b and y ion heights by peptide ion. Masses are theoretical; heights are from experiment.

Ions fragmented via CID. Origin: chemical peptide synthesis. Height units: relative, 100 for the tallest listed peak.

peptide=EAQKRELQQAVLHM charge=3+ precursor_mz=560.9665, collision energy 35
201.087 = 1.1 (b2)
229.124 = 0.9 (b4(2+))
250.138 = 0.9 (y4(2+))
287.117 = 28.2 (y2)
307.174 = 0.8 (b5(2+))
329.146 = 2.2 (b3)
371.696 = 4.0 (b6(2+))
400.201 = 12.5 (y3)
413.716 = 2.8 (y7(2+))
428.238 = 5.7 (b7(2+))
457.241 = 2.3 (b4)
470.258 = 5.7 (y8(2+))
492.267 = 8.9 (b8(2+))
499.270 = 16.2 (y4)
534.779 = 6.5 (y9(2+))
556.296 = 0.1 (b9(2+))
570.307 = 16.1 (y5)
591.815 = 12.2 (b10(2+))
612.830 = 14.4 (y10(2+))
613.342 = 15.3 (b5)
641.349 = 43.4 (b11(2+))
676.877 = 30.5 (y11(2+))
697.891 = 75.0 (b12(2+))
698.365 = 100.0 (y6)
740.906 = 18.0 (y12(2+))
742.384 = 3.9 (b6)
766.421 = 93.8 (b13(2+))
776.425 = 6.0 (y13(2+))
826.424 = 5.8 (y7)
855.468 = 4.7 (b7)
939.508 = 4.5 (y8)
983.527 = 3.0 (b8)
1068.551 = 1.2 (y9)
1111.585 = 0.8 (b9)
1182.623 = 0.3 (b10)
1281.691 = 0.7 (b11)
1394.775 = 0.5 (b12)

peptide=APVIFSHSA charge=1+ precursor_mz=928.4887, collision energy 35
268.166 = 1.1 (b3)
314.146 = 4.6 (y3)
381.250 = 2.5 (b4)
401.178 = 5.7 (y4)
528.318 = 4.4 (b5)
548.246 = 13.1 (y5)
615.350 = 4.9 (b6)
661.330 = 24.2 (y6)
752.409 = 53.4 (b7)
760.399 = 4.3 (y7)
839.441 = 100.0 (b8)
857.452 = 7.1 (y8)

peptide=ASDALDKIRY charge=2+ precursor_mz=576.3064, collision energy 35
182.081 = 3.8 (y1)
274.103 = 24.5 (b3)
338.182 = 32.3 (y2)
345.140 = 20.3 (b4)
347.698 = 4.5 (y5(2+))
351.177 = 1.5 (b7(2+))
404.240 = 9.1 (y6(2+))
407.719 = 0.5 (b8(2+))
439.758 = 86.7 (y7(2+))
451.266 = 39.9 (y3)
458.225 = 13.9 (b5)
485.769 = 77.2 (b9(2+))
497.272 = 56.4 (y8(2+))
540.788 = 49.3 (y9(2+))
579.361 = 26.0 (y4)
694.388 = 100.0 (y5)
701.346 = 3.3 (b7)
807.472 = 47.8 (y6)
814.430 = 13.5 (b8)
878.509 = 14.9 (y7)
970.532 = 3.9 (b9)
993.536 = 12.5 (y8)
1080.568 = 0.9 (y9)

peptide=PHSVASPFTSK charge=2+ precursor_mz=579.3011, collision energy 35
234.145 = 5.5 (y2)
235.119 = 88.9 (b2)
246.632 = 0.2 (b5(2+))
290.148 = 0.4 (b6(2+))
290.160 = 0.4 (y5(2+))
322.151 = 5.6 (b3)
335.193 = 8.6 (y3)
338.674 = 0.3 (b7(2+))
412.208 = 1.4 (b8(2+))
421.219 = 4.4 (b4)
462.245 = 0.3 (y9(2+))
462.732 = 1.5 (b9(2+))
482.261 = 3.7 (y4)
492.257 = 10.5 (b5)
506.248 = 1.7 (b10(2+))
530.775 = 46.4 (y10(2+))
579.289 = 0.6 (b6)
579.314 = 0.6 (y5)
666.346 = 15.5 (y6)
676.341 = 0.7 (b7)
737.383 = 24.4 (y7)
823.410 = 2.9 (b8)
836.451 = 19.5 (y8)
923.483 = 100.0 (y9)
924.457 = 44.0 (b9)
1011.489 = 2.4 (b10)
1060.542 = 0.7 (y10)

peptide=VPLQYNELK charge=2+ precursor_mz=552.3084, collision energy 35
197.128 = 2.9 (b2)
252.145 = 0.1 (y4(2+))
260.197 = 8.7 (y2)
310.213 = 1.4 (b3)
389.239 = 0.6 (y3)
397.706 = 0.3 (y6(2+))
438.271 = 2.9 (b4)
454.248 = 4.3 (y7(2+))
502.774 = 100.0 (y8(2+))
503.282 = 100.0 (y4)
601.334 = 0.8 (b5)
666.346 = 12.5 (y5)
715.377 = 0.7 (b6)
794.404 = 12.0 (y6)
844.420 = 15.6 (b7)
907.488 = 15.5 (y7)
957.504 = 3.5 (b8)
1004.541 = 4.3 (y8)

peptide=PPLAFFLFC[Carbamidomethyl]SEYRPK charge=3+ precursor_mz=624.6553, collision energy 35
195.113 = 0.9 (b2)
244.166 = 7.6 (y2)
282.169 = 7.9 (y4(2+))
308.197 = 8.9 (b3)
379.234 = 5.7 (b4)
390.206 = 10.2 (y6(2+))
400.267 = 13.0 (y3)
470.221 = 33.7 (y7(2+))
526.302 = 10.9 (b5)
543.755 = 26.0 (y8(2+))
563.330 = 39.5 (y4)
600.298 = 7.8 (y9(2+))
673.371 = 30.7 (b6)
692.373 = 25.6 (y5)
747.366 = 16.9 (y11(2+))
779.405 = 63.7 (y6)
782.884 = 27.3 (y12(2+))
786.455 = 78.1 (b7)
814.900 = 51.0 (b13(2+))
839.427 = 24.9 (y13(2+))
863.427 = 4.9 (b14(2+))
887.953 = 100.0 (y14(2+))
933.523 = 37.5 (b8)
939.435 = 34.8 (y7)
1086.504 = 8.9 (y8)
1093.554 = 6.1 (b9)
1180.586 = 1.2 (b10)
1199.588 = 0.7 (y9)
1309.629 = 3.6 (b11)
1346.656 = 0.4 (y10)
1472.692 = 0.3 (b12)

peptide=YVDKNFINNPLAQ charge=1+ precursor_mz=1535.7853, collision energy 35
428.250 = 0.5 (y4)
506.261 = 0.8 (b4)
542.293 = 1.3 (y5)
620.304 = 2.9 (b5)
656.336 = 1.7 (y6)
767.372 = 8.0 (b6)
769.420 = 2.8 (y7)
880.456 = 19.3 (b7)
916.489 = 5.4 (y8)
994.499 = 14.8 (b8)
1030.532 = 5.0 (y9)
1108.542 = 44.4 (b9)
1158.627 = 19.5 (y10)
1205.595 = 4.0 (b10)
1273.654 = 12.5 (y11)
1318.679 = 23.7 (b11)
1372.722 = 42.1 (y12)
1389.716 = 100.0 (b12)

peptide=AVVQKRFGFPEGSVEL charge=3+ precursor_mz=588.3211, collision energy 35
171.113 = 0.1 (b2)
261.145 = 4.5 (y2)
270.181 = 0.1 (b3)
341.722 = 0.1 (b6(2+))
360.213 = 1.2 (y3)
398.240 = 0.1 (b4)
415.256 = 0.3 (b7(2+))
447.245 = 0.3 (y4)
504.266 = 0.5 (y5)
517.301 = 3.3 (b9(2+))
526.335 = 0.5 (b5)
619.314 = 0.1 (y11(2+))
630.348 = 3.1 (b11(2+))
633.309 = 0.1 (y6)
658.859 = 1.9 (b12(2+))
682.436 = 0.5 (b6)
683.362 = 0.2 (y12(2+))
702.375 = 16.5 (b13(2+))
730.362 = 1.0 (y7)
747.391 = 0.4 (y13(2+))
751.909 = 100.0 (b14(2+))
796.925 = 4.0 (y14(2+))
816.431 = 93.7 (b15(2+))
829.504 = 0.1 (b7)
846.459 = 0.1 (y15(2+))
877.430 = 0.1 (y8)
886.526 = 0.1 (b8)
934.452 = 0.1 (y9)
1033.594 = 0.1 (b9)
1403.743 = 0.1 (b13)

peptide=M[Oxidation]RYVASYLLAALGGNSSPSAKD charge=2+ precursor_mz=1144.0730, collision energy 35
333.177 = 0.7 (y3)
420.209 = 0.8 (y4)
467.207 = 2.8 (b3)
517.262 = 35.5 (y5)
552.270 = 1.4 (y12(2+))
566.276 = 6.7 (b4)
604.294 = 9.9 (y6)
628.329 = 1.8 (b11(2+))
637.313 = 7.4 (b5)
644.331 = 0.9 (y14(2+))
684.871 = 2.7 (b12(2+))
691.326 = 6.5 (y7)
724.345 = 3.9 (b6)
741.892 = 1.6 (b14(2+))
782.404 = 1.4 (y16(2+))
805.369 = 7.4 (y8)
842.430 = 3.3 (b16(2+))
861.439 = 1.6 (y18(2+))
862.390 = 16.4 (y9)
887.408 = 10.7 (b7)
919.412 = 82.1 (y10)
934.472 = 1.2 (b18(2+))
977.988 = 5.8 (b19(2+))
992.505 = 2.8 (y20(2+))
1000.492 = 31.4 (b8)
1013.507 = 10.3 (b20(2+))
1032.496 = 47.1 (y11)
1070.555 = 10.7 (y21(2+))
1077.554 = 12.9 (b21(2+))
1103.533 = 100.0 (y12)
1174.570 = 36.8 (y13)
1184.613 = 46.1 (b10)
1255.650 = 48.6 (b11)
1287.654 = 27.7 (y14)
1368.734 = 56.2 (b12)
1400.738 = 13.1 (y15)
1425.756 = 12.8 (b13)
1482.777 = 7.2 (b14)
1563.801 = 6.0 (y16)
1596.820 = 10.1 (b15)
1650.833 = 8.1 (y17)
1683.852 = 9.0 (b16)
1721.870 = 9.2 (y18)
1770.884 = 26.9 (b17)
1820.939 = 0.9 (y19)
1867.937 = 0.8 (b18)
1954.969 = 0.9 (b19)
1984.002 = 3.1 (y20)

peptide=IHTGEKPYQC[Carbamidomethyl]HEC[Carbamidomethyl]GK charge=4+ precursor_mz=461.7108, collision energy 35
147.113 = 0.7 (y1)
204.134 = 0.9 (y2)
205.113 = 2.0 (b4(2+))
247.107 = 0.2 (y4(2+))
251.150 = 38.9 (b2)
255.141 = 0.1 (b7(3+))
269.635 = 1.1 (b5(2+))
306.790 = 3.2 (y7(3+))
309.496 = 0.3 (b8(3+))
315.637 = 11.1 (y5(2+))
333.682 = 1.2 (b6(2+))
352.182 = 4.4 (b9(3+))
352.198 = 4.4 (b3)
361.145 = 0.3 (y8(3+))
364.165 = 6.7 (y3)
382.208 = 1.4 (b7(2+))
395.652 = 1.7 (y6(2+))
405.526 = 1.1 (b10(3+))
409.219 = 1.7 (b4)
436.194 = 19.8 (y10(3+))
451.212 = 9.6 (b11(3+))
459.681 = 0.1 (y7(2+))
479.208 = 16.1 (y11(3+))
493.208 = 10.2 (y4)
494.226 = 5.4 (b12(3+))
527.769 = 2.4 (b9(2+))
538.262 = 8.7 (b5)
547.570 = 1.6 (b13(3+))
566.577 = 18.8 (b14(3+))
577.584 = 21.5 (y14(3+))
589.740 = 100.0 (y9(2+))
630.266 = 4.8 (y5)
653.787 = 5.3 (y10(2+))
666.357 = 4.5 (b6)
718.308 = 1.6 (y11(2+))
740.836 = 0.5 (b12(2+))
746.819 = 5.2 (y12(2+))
763.410 = 0.1 (b7)
790.297 = 2.8 (y6)
797.343 = 2.1 (y13(2+))
918.356 = 1.4 (y7)
1054.532 = 0.1 (b9)
1081.419 = 0.1 (y8)
1178.472 = 0.2 (y9)
1214.562 = 0.1 (b10)

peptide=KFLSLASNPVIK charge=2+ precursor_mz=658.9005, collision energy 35
260.197 = 19.7 (y2)
276.171 = 12.8 (b2)
359.265 = 2.4 (y3)
374.224 = 0.8 (b7(2+))
389.255 = 18.0 (b3)
421.261 = 0.3 (y8(2+))
456.318 = 45.3 (y4)
464.777 = 1.6 (y9(2+))
476.287 = 19.9 (b4)
479.771 = 15.1 (b9(2+))
521.319 = 3.0 (y10(2+))
529.306 = 6.5 (b10(2+))
570.361 = 18.6 (y5)
585.848 = 11.9 (b11(2+))
589.371 = 42.5 (b5)
594.853 = 8.5 (y11(2+))
728.430 = 97.3 (y7)
747.440 = 9.9 (b7)
841.514 = 47.4 (y8)
861.483 = 36.6 (b8)
928.546 = 100.0 (y9)
958.536 = 0.9 (b9)
1041.630 = 98.6 (y10)
1057.604 = 53.7 (b10)
1170.688 = 37.6 (b11)
1188.699 = 87.7 (y11)